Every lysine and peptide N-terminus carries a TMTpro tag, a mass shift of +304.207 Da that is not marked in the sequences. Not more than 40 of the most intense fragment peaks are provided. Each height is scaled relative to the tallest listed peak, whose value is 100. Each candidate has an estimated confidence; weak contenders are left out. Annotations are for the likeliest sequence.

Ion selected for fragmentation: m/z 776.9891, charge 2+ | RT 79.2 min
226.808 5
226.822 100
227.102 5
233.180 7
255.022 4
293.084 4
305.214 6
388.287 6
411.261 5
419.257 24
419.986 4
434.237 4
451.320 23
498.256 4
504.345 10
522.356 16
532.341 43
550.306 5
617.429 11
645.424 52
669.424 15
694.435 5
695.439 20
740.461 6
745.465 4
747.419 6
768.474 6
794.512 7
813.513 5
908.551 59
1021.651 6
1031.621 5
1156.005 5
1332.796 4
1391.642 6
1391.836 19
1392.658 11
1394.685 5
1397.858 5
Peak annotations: 451.320 y1 +K; 522.356 y2 +A; 669.424 y3 +F; 740.461 y4 +A; 908.551 y6 +PA; 419.257 b1 +N; 532.341 b2 +L; 645.424 b3 +L; 813.513 b5 +PA; 1031.621 b7 +AF; 504.345 a2; 617.429 a3; 768.474 prec-NH3++; 305.214 intact tag
Peptide: NLLPAAFAK, high, 99%
Backbone bonds with an ion: 7 of 8

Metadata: Peptides were produced with trypsin as the protease. What were the spectra measured on? Orbitrap Fusion Lumos.